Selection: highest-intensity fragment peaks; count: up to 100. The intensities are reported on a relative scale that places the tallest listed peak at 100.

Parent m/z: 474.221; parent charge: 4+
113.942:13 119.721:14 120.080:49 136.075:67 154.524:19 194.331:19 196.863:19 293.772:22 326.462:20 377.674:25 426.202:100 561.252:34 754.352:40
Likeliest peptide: KSESEFYATPPHTEDR (60%)
Matched peaks:
120.080	F immonium
136.075	Y immonium
377.674	y6^2+
426.202	y7^2+
561.252	b5
754.352	y6

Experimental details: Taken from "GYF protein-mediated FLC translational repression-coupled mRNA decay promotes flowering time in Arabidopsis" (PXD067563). Species: Arabidopsis thaliana. Conditions of this sample: material: seedlings; time: 1 week old; genotype: gyf-1 complemented with pGYF1-GYF1-GFP; treatment: GFP-Trap pull-down; extract: GFP-Trap immunoprecipitate, on-bead digest. Digestion protease: trypsin. Mass spectrometer Orbitrap Eclipse, fragmentation HCD.